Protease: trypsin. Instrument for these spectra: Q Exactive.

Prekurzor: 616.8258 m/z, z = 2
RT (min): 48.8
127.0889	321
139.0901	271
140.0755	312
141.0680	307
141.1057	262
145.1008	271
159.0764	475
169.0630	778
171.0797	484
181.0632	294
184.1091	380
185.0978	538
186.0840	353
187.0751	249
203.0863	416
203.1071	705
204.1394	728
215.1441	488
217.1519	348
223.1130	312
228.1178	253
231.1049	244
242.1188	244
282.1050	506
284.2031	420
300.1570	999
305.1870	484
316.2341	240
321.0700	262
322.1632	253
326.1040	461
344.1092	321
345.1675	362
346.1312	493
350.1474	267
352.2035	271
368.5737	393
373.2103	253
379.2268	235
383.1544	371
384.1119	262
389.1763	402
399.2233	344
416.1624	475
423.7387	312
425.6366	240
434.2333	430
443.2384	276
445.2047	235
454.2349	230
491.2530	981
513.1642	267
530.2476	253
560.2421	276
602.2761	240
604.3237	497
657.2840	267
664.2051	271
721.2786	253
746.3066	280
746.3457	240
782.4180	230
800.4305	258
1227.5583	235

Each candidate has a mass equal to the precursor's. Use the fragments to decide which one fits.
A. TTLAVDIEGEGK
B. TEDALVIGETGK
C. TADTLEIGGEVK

The answer is B. Looking at matched b and y ions, we get 2 for A, 9 for B and 1 for C.

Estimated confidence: 99%
Ions assigned:
203.1071  a2
204.1394  y2
231.1049  b2
284.2031  internal ALV
300.1570  internal DAL
305.1870  y3
346.1312  b3
352.2035  y7^2+
434.2333  y4
491.2530  y5
530.2476  b5
604.3237  y6